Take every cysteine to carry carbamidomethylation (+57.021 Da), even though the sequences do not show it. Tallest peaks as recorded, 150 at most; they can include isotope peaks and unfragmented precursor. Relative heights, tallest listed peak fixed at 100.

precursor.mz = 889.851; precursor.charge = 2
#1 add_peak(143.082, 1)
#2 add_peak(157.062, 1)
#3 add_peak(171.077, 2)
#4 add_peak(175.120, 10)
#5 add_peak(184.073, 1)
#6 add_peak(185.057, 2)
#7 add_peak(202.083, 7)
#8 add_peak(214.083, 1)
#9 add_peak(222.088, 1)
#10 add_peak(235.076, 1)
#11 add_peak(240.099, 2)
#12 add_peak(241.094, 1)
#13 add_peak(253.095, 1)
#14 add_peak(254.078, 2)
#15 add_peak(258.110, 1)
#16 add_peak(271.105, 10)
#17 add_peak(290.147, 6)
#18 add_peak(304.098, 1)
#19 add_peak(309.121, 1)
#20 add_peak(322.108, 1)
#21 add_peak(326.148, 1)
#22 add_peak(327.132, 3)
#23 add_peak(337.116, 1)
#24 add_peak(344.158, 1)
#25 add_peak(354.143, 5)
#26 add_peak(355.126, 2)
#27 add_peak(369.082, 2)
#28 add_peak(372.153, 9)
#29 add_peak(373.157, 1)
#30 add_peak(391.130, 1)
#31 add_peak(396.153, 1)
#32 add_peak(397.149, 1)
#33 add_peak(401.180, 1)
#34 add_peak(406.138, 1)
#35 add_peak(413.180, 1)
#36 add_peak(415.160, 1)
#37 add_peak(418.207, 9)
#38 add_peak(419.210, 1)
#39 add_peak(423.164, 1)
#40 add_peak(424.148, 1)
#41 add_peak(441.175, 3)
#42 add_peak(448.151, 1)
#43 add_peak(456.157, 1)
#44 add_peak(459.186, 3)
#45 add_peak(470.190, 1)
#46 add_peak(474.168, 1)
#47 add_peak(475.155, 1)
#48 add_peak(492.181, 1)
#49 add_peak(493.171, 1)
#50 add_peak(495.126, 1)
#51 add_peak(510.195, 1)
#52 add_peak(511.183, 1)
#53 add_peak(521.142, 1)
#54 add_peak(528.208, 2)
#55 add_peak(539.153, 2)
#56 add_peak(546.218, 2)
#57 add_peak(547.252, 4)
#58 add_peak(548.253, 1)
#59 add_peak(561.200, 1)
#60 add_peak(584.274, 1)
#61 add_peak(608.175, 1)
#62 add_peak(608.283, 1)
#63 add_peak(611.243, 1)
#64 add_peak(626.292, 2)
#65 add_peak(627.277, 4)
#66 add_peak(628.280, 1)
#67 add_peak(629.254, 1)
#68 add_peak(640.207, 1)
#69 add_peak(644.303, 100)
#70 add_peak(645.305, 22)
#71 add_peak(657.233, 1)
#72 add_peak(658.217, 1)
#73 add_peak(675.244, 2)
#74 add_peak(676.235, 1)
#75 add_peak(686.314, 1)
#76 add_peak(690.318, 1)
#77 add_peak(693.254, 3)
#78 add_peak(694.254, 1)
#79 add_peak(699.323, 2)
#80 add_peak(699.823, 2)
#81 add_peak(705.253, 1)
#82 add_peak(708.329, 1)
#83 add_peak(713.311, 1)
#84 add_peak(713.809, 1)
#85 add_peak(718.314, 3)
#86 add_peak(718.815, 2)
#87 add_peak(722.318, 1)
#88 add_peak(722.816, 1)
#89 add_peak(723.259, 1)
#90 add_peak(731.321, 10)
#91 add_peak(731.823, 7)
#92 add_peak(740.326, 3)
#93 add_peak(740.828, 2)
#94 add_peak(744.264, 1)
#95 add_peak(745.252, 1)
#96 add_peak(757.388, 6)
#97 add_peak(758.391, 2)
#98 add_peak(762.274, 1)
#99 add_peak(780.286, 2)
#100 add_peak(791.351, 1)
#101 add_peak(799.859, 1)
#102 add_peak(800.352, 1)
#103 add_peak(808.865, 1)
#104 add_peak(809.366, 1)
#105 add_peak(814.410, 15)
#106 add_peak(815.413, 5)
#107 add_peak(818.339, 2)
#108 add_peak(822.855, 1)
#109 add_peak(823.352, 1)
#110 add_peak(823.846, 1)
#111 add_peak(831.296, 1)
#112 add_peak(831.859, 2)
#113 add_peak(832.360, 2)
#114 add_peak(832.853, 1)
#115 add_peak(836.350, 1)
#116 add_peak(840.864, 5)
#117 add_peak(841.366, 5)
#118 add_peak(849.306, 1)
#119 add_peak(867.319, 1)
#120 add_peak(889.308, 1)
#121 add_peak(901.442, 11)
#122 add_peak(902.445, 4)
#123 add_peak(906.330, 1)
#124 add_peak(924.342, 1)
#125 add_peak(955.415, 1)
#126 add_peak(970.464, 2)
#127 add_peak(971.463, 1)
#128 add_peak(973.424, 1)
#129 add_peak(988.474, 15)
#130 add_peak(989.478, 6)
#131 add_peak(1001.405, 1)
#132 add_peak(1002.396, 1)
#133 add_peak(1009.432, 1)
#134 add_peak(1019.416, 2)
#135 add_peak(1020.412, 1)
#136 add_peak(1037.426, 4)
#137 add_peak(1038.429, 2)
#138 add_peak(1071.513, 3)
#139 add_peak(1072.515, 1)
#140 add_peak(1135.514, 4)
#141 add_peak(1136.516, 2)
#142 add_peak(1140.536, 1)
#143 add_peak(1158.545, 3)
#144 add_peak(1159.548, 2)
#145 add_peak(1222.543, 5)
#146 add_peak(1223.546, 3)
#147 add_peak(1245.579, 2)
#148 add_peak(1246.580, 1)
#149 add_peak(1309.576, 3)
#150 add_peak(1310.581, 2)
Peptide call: SNS[+79.9663]TSSM[+15.9949]SSGLPEQDR
Conf.: probable
Lower-ranked matches: none found
Chemical formula: C64H108N21O34PS
Intensity explained: 74%
Residues the ladder does not order: S1-N2
Peak assignments: 175.120 y1, 184.073 b2-H2O, 185.057 b2-NH3, 202.083 b2, 235.076 internal-SM[+15.9949], 240.099 internal-EQ-H2O, 258.110 internal-EQ, 271.105 b3-H3PO4, 290.147 y2, 304.098 internal-SSM[+15.9949]-H2O, 322.108 internal-SSM[+15.9949], 369.082 b3, 372.153 b4-H3PO4, 373.157 b4-H3PO4+i, 401.180 y3-NH3, 418.207 y3, 419.210 y3+i, 423.164 internal-TSSM[+15.9949], 459.186 b5-H3PO4, 470.190 internal-PEQD, 539.153 b5-H2O, 546.218 b6-H3PO4, 547.252 y4, 548.253 y4+i, 626.292 y5-H2O, 627.277 y5-NH3, 628.280 y5-NH3+i, 644.303 y5, 645.305 y5+i, 693.254 b7-H3PO4, 694.254 b7-H3PO4+i, 740.326 y14-H3PO4^2, 740.828 y14-H3PO4^2+i, 757.388 y6, 758.391 y6+i, 780.286 b8-H3PO4, 814.410 y7, 815.413 y7+i, 840.864 prec-H3PO4^2, 841.366 prec-H3PO4^2+i, 867.319 b9-H3PO4, 901.442 y8, 902.445 y8+i, 924.342 b10-H3PO4, 970.464 y9-H2O, 971.463 y9-H2O+i, 988.474 y9, 989.478 y9+i, 1037.426 b11-H3PO4, 1038.429 b11-H3PO4+i, 1071.513 y10-CH4SO, 1072.515 y10-CH4SO+i, 1135.514 y10, 1136.516 y10+i, 1158.545 y11-CH4SO, 1159.548 y11-CH4SO+i, 1222.543 y11, 1223.546 y11+i, 1245.579 y12-CH4SO, 1246.580 y12-CH4SO+i, 1309.576 y12, 1310.581 y12+i

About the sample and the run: Reanalysis of public phosphoproteomics data to estimate false localisation rate of phosphosites using a non-modifiable decoy amino acid (alanine, leucine, glycine, glutamate, aspartate, proline). These runs are a synthetic phosphopeptide library dataset with known phosphosites, used as an answer key to compare decoy-based, model-based and answer-key FLR estimates across search pipelines. Recorded for this sample: run type: standard; material: synthetic phosphopeptide library; library pool: 4. Sample: chemically synthesised peptides.